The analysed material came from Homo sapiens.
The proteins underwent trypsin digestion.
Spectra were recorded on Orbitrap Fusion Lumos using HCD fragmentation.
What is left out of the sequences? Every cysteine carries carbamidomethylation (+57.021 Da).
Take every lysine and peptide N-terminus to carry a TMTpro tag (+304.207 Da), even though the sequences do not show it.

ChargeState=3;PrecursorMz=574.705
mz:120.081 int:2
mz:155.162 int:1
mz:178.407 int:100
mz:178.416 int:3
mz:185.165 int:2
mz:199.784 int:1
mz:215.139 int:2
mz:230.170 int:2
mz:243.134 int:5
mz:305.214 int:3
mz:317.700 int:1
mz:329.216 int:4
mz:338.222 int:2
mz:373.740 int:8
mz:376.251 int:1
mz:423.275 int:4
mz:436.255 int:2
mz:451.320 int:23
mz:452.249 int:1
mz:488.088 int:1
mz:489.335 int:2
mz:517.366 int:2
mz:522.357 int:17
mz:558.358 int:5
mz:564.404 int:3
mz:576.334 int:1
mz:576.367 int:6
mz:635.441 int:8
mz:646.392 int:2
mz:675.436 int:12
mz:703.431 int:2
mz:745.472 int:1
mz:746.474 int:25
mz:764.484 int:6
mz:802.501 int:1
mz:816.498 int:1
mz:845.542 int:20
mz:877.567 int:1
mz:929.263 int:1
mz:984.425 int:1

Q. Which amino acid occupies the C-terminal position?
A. The residue is lysine (K).

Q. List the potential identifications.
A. ALSVAVIELAK [99%]

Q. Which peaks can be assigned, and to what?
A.
  215.139 int(IE-CO)
  243.134 int(IE)
  305.214 cleaved tag
  373.740 y4-H2O^2
  376.251 b1
  451.320 y1
  489.335 b2
  522.357 y2
  558.358 b3-H2O
  576.367 b3
  635.441 y3
  675.436 b4
  746.474 b5
  764.484 y4
  845.542 b6
  877.567 y5

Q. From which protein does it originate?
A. Terminal uridylyltransferase 4 (TUT4, Q5TAX3), residues 354 to 364.

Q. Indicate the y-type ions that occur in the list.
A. y1, y2, y3, y4 and y5.

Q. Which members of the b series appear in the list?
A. b1, b2, b3, b4, b5 and b6.

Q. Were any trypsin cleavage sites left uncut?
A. Zero.